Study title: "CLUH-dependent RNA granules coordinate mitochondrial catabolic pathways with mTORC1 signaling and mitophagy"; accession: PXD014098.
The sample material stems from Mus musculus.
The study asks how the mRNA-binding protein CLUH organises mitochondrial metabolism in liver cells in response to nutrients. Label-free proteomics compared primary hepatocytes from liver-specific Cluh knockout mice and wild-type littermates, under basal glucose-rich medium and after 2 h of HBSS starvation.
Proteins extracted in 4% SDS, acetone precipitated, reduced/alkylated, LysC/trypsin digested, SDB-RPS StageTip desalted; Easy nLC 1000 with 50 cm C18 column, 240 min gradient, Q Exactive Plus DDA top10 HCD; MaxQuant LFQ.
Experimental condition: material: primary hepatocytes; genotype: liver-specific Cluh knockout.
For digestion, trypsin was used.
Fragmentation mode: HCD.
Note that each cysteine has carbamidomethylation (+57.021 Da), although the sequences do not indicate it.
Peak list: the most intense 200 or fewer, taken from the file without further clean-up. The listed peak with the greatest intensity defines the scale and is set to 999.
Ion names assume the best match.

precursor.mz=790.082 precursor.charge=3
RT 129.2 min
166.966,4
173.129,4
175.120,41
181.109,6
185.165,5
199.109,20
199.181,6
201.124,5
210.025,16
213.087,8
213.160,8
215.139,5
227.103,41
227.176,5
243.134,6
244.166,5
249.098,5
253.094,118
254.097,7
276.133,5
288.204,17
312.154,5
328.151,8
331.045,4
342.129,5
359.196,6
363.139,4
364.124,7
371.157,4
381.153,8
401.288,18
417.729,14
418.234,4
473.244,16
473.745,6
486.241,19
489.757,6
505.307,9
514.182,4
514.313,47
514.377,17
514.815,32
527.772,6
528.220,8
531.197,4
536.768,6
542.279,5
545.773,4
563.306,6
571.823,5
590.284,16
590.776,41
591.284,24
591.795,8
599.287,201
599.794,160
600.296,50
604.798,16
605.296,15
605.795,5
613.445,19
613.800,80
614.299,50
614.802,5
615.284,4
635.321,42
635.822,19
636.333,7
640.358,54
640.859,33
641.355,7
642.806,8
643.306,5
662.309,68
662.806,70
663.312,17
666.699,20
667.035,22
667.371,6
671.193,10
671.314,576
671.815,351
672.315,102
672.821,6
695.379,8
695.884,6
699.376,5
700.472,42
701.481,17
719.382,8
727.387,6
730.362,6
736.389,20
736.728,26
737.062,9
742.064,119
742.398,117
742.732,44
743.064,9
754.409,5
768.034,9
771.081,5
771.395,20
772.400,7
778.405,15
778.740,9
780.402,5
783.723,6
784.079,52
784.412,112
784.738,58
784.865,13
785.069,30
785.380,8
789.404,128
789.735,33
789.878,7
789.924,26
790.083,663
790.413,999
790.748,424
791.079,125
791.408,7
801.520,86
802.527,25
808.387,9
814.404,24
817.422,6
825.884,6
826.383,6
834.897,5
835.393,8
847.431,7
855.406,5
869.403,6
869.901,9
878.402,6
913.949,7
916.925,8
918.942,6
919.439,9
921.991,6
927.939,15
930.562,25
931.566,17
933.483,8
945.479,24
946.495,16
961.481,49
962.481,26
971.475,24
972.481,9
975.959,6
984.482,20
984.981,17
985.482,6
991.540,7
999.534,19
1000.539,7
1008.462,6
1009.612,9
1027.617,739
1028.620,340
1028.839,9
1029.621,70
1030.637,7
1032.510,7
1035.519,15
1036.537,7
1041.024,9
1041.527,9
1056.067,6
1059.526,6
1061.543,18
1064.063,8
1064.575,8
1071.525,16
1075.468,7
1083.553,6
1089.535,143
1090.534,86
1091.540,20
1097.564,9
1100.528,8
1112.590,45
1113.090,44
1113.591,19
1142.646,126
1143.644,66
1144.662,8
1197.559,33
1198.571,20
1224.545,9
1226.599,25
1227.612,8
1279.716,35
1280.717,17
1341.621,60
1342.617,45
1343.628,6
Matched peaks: 175.120 = y1 +R, 288.204 = y2 +L, 401.288 = y3 +I, 514.377 = y4 +L, 613.445 = y5 +V, 700.472 = y6 +S, 801.520 = y7 +T, 930.562 = y8 +E, 1027.617 = y9 +P, 514.313 = y9++, 1142.646 = y10 +D, 571.823 = y10++, 1279.716 = y11 +H, 640.358 = y11++, 999.534 = y17++, 1064.063 = y18++ +E, 1112.590 = y19++ +P, 742.064 = y19+++, 371.157 = b4, 814.404 = b8, 961.481 = b9 +F, 1089.535 = b10 +Q, 1226.599 = b11 +H, 613.800 = b11++, 1341.621 = b12 +D, 671.314 = b12++, 834.897 = b15++ +PET, 878.402 = b16++ +S, 927.939 = b17++ +V, 984.482 = b18++ +L, 1041.024 = b19++ +I, 1097.564 = b20++ +L, 1009.612 = y9-H2O, 505.307 = y9-H2O++, 563.306 = y10-NH3++, 695.379 = y12-H2O++, 1071.525 = b10-H2O, 604.798 = b11-H2O++, 662.309 = b12-H2O++, 662.806 = b12-NH3++, 825.884 = b15-H2O++, 869.403 = b16-H2O++, 869.901 = b16-NH3++, 918.942 = b17-H2O++, 975.959 = b18-NH3++, 1032.510 = b19-NH3++, 933.483 = a9, 1061.543 = a10, 784.079 = precursor-H2O+++, 784.412 = precursor-NH3+++, 790.083 = precursor+++, 173.129 = internal LS-CO, 185.165 = internal VL-CO, 199.109 = internal PE-CO, 199.181 = internal LI-CO, 201.124 = internal LS, 213.087 = internal DP, 213.160 = internal VL, 227.103 = internal PE, 227.176 = internal LI, 253.094 = internal HD, 276.133 = internal FQ, 328.151 = internal PET, 342.129 = internal DPE, 381.153 = internal QHD, 528.220 = internal FQHD, 254.097 = internal HD isotope, 514.815 = y9++ isotope, 605.296 = b11-H2O++ isotope, 605.795 = b11-H2O++ 2nd isotope, 614.299 = b11++ isotope, 614.802 = b11++ 2nd isotope, 640.859 = y11++ isotope, 641.355 = y11++ 2nd isotope, 663.312 = b12-NH3++ isotope, 671.815 = b12++ isotope, 672.315 = b12++ 2nd isotope, 672.821 = b12++ 3rd isotope, 695.884 = y12-H2O++ isotope, 701.481 = y6 isotope, 742.398 = y19+++ isotope, 742.732 = y19+++ 2nd isotope, 743.064 = y19+++ 3rd isotope, 790.413 = precursor+++ isotope, 790.748 = precursor+++ 2nd isotope, 791.079 = precursor+++ 3rd isotope, 802.527 = y7 isotope, 826.383 = b15-H2O++ isotope, 835.393 = b15++ isotope, 919.439 = b17-H2O++ isotope, 931.566 = y8 isotope, 962.481 = b9 isotope, 984.981 = b18++ isotope, 985.482 = b18++ 2nd isotope, 1028.620 = y9 isotope, 1029.621 = y9 2nd isotope, 1041.527 = b19++ isotope, 1090.534 = b10 isotope, 1091.540 = b10 2nd isotope, 1113.090 = y19++ isotope, 1113.591 = y19++ 2nd isotope, 1143.644 = y10 isotope, 1227.612 = b11 isotope, 1280.717 = y11 isotope, 1342.617 = b12 isotope, 1343.628 = b12 2nd isotope
ID: GSPESRLSFQHDPETSVLILR [high]
Modified residues: none
Molecular formula: C103H166N30O34
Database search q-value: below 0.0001
Source protein: Neutral alpha-glucosidase AB (Ganab, Q8BHN3)
Organism: Mus musculus
Observed mass: 2367.224 Da